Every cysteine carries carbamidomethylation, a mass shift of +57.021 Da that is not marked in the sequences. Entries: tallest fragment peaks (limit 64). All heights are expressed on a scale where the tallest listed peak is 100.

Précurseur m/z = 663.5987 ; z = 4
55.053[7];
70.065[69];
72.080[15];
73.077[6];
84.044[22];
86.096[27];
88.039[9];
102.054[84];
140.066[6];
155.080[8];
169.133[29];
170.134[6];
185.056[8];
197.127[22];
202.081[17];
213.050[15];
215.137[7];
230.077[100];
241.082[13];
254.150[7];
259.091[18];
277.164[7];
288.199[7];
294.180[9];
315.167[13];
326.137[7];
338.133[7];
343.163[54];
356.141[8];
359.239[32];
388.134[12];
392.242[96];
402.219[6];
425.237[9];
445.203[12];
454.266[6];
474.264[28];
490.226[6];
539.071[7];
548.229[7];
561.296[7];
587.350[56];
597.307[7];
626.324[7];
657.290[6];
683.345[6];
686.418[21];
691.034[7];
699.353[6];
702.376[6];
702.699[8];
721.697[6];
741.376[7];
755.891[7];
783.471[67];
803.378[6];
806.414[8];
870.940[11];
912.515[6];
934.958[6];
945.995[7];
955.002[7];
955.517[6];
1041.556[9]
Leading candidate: DNLFGPVGDRPITVEEEPVLDAIR
Estimated confidence: secure
Other contenders: none
Molecular formula: C117H187N31O39 | Monoisotopic mass: 2650.3602 Da | Share of listed intensity explained: 84% | Cleavages seen: 14 of 23 | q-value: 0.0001 | Protein match: Extracellular solute-binding protein (rbsB-2, I3R826) | Residues: 266-289 | Taxon: Haloferax mediterranei | Observed mass: 2650.366 Da | Order not fixed by the main ion series: D1-N2, P6-V7, G8-V14, I23-R24
Identified fragments:
b_2 230.077
y_7 2+ 392.242
E immonium 102.054
P immonium 70.065
y_7 783.471
y_5 587.350
b_3 343.163
y_3 359.239
internal PV-CO 169.133
y_4 474.264
L/I immonium 86.096
E-H2O immonium 84.044
internal PV 197.127
y_6 686.418
internal EE 259.091
a_2 202.081
b_2-NH3 213.050
V immonium 72.080
internal EE-H2O 241.082
a_3 315.167
internal EEE 388.134
y_5 2+ 294.180
y_9 1041.556
a_1 88.039
internal PVLD 425.237
internal GP 155.080
b_14 2+ 741.376
internal IT 215.137
internal GPV 254.150
y_2 288.199
y_17-H2O 2+ 945.995
y_17 2+ 955.002
y_11-H2O 2+ 626.324
b_3-NH3 326.137
b_17 2+ 934.958
y_8 912.515
b_4 490.226
y_19 3+ 702.376
b_13-NH3 2+ 683.345

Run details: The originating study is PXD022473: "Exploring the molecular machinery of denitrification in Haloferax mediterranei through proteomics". Species of origin: Haloferax mediterranei ATCC 33500. Conditions of this sample: strain: R-4 (ATCC 33500); material: membrane fraction (detergent micelles); genotype: wild type; treatment: anaerobic with 50 mM nitrate (denitrifying); time: 6 days anaerobic incubation; medium: 20% salt water with 0.5% yeast extract; extract: Triton X-100 solubilised membrane proteins; method: reversed-phase peptide LC, positive ESI QTOF, Auto MS/MS. Proteins were cut into peptides with trypsin. Fragmentation: CID.